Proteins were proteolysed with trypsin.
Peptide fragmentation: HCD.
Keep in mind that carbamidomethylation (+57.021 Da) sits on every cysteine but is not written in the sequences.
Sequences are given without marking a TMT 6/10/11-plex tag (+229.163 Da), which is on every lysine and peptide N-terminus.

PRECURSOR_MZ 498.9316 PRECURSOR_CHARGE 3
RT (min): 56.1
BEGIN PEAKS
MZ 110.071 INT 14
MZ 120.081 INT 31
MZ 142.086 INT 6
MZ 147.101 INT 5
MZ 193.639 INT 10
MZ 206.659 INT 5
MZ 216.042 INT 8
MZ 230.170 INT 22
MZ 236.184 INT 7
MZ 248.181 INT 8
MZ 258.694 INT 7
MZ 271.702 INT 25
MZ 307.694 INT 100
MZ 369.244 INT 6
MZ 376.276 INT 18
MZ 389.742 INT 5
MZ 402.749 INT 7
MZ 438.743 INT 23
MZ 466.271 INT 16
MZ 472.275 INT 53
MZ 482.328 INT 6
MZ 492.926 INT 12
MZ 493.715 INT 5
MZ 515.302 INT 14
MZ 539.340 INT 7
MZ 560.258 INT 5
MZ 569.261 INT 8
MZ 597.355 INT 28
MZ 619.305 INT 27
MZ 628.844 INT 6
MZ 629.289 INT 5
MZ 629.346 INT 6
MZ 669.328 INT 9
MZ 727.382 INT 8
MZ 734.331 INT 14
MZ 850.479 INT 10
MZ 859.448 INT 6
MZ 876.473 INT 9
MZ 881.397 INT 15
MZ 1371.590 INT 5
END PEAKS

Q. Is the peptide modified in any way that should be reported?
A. Yep: phosphorylation on Y6.

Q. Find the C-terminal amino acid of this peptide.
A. Lysine, K.

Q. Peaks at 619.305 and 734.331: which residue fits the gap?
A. Observed 115.026, residue mass 115.027, matched to aspartate (D).

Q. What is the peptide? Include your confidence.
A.
1) RLDFDY[Phospho]K (confidence 99%)

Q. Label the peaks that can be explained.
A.
mz,ion
376.28,y1
619.31,y2
734.33,y3
881.40,y4
193.64,b1²⁺
307.69,b3²⁺
876.47,b5
438.74,b5²⁺
560.26,b6²⁺
482.33,b2-NH3
597.36,b3-NH3
859.45,b5-NH3
466.27,prec-H3PO4³⁺
492.93,prec-H2O³⁺
120.08,Imm-F
216.04,Imm-Y(ph)
230.17,intact tag

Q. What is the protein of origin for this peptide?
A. Endophilin-A2 (SH3GL1, Q99961), residues 165 to 171 (other genes whose proteins hold it: 1).

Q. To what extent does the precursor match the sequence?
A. The computed m/z is 498.9301; the error is therefore +3.0 ppm.

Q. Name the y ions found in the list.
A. y1, y2, y3 and y4.